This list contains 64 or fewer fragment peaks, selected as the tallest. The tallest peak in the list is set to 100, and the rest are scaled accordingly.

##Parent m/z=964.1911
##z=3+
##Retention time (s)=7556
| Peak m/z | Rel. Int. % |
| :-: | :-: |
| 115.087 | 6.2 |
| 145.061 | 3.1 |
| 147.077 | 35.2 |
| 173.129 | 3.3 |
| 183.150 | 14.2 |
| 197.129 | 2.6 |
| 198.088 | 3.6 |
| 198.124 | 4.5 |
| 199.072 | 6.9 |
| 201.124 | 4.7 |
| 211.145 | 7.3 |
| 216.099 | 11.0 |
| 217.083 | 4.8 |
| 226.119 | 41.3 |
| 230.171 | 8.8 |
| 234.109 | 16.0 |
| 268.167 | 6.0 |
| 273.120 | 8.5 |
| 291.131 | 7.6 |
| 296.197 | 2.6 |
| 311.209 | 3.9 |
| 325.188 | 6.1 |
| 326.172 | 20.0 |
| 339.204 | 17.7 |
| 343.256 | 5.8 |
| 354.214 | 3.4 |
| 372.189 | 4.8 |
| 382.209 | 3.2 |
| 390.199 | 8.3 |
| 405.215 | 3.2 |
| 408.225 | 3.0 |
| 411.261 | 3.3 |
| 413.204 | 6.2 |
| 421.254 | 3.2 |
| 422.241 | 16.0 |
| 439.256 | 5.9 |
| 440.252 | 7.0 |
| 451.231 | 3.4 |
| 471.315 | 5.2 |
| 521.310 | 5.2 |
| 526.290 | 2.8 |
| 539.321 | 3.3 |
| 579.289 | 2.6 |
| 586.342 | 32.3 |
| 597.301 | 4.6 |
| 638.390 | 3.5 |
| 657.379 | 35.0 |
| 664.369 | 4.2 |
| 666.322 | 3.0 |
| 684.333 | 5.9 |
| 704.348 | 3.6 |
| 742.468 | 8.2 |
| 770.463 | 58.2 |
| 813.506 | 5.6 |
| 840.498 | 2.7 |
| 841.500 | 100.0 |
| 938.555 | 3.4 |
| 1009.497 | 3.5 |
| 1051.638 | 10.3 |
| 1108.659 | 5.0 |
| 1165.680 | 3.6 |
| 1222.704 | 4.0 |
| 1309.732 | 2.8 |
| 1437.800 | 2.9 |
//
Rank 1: (tmt)-LQDALAPLGGGSQSPIDLPQITVVGSQ
Posterior probability: 99%
PTMs: a TMT 6/10/11-plex tag on the N-terminus
Calculated mass: 2889.5650 Da
Explained intensity: 85%
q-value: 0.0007
Protein match: Vacuolar protein sorting-associated protein 1 (VPS1, P21576)
Location: 12-38
Species: Saccharomyces cerevisiae
Observed mass: 2889.551 Da
Cleavage: one end was not made by the enzyme
Stretches of unproven order: S14-V23
Fragment ions: 841.500 -> b6, 770.463 -> b5, 226.119 -> internal PQ, 147.077 -> y1, 657.379 -> b4, 586.342 -> b3, 326.172 -> internal PID, 339.204 -> internal LPQ, 234.109 -> y2, 183.150 -> internal PL-28, 216.099 -> y2-18, 1051.638 -> b8, 230.171 -> intact tag, 273.120 -> y3-18, 390.199 -> y4, 742.468 -> a5, 291.131 -> y3, 211.145 -> internal PL, 440.252 -> internal PQIT, 413.204 -> internal SPID, 325.188 -> internal PLGG, 268.167 -> internal PLG, 439.256 -> internal PIDL, 343.256 -> b1, 813.506 -> a6, 471.315 -> b2, 1108.659 -> b9, 217.083 -> y2-17, 372.189 -> y4-18, 201.124 -> internal TV, 198.124 -> internal PQ-28, 664.369 -> internal PIDLPQ, 1222.704 -> b11, 1165.680 -> b10, 638.390 -> internal PQITVV, 938.555 -> b7, 539.321 -> internal PQITV, 173.129 -> internal TV-28, 382.209 -> internal PLGGG, 145.061 -> internal GS, 1437.800 -> b13, 1309.732 -> b12

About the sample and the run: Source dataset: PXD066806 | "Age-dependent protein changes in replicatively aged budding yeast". The sample material stems from Saccharomyces cerevisiae. Conditions of this sample: strain: BY4743 (diploid); material: isolated nuclei. Enzymatic digestion was performed using trypsin. Instrument | Q Exactive.